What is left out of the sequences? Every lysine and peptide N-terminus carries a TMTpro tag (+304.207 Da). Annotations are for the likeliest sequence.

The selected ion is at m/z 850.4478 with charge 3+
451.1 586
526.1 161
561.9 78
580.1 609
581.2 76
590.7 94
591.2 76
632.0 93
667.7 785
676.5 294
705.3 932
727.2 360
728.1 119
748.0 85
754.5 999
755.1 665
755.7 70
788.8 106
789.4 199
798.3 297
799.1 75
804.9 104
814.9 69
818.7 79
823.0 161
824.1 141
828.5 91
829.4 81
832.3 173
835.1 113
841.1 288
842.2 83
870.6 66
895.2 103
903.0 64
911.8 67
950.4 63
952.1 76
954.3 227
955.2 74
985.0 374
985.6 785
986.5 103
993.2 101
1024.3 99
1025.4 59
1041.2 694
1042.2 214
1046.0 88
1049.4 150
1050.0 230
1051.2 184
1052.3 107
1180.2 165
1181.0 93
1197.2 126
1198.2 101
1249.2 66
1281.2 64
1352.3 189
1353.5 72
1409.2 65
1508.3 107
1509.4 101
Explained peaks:
451.1 → y1
580.1 → y2
727.2 → y3
841.1 → y4
954.3 → y5
1041.2 → y6
1197.2 → y8
748.0 → b4
895.2 → b5
952.1 → b6
526.1 → b7^2
1180.2 → b8
1281.2 → b9
1352.3 → b10
705.3 → b11^2
1508.3 → b12
754.5 → b12^2
798.3 → b13^2
911.8 → b15^2
985.6 → b16^2
1024.3 → y6-NH3
818.7 → y13-H2O^2
632.0 → b9-H2O^2
667.7 → b10-H2O^2
1050.0 → b17^2 or y17-NH3^2
581.2 → y2 13C
728.1 → y3 13C
842.2 → y4 13C
955.2 → y5 13C
1025.4 → y6-NH3 13C
1042.2 → y6 13C
1181.0 → b8 13C
1198.2 → y8 13C
1509.4 → b12 13C
Peptide: EADQFGVETAGVSLNFEK
Estimated probability: 99%
Modifications: only the fixed ones; Intensity explained: 69%; Cleavages seen: 14 of 17

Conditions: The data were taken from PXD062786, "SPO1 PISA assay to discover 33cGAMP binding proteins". Species of origin: Bacillus phage SPO1. Sample details: material: phage-infected cell lysate; extract: soluble protein after heat treatment (PISA); multiplexed conditions: buffer control, 3′3′-cGAMP 200 µM, 3′3′-cGG 200 µM; heat gradient 48–58 °C. Enzymatic digestion was performed using trypsin. Mass spectrometer Orbitrap Eclipse, fragmentation CID. Fragment masses are of low resolution, good to about 0.5 m/z.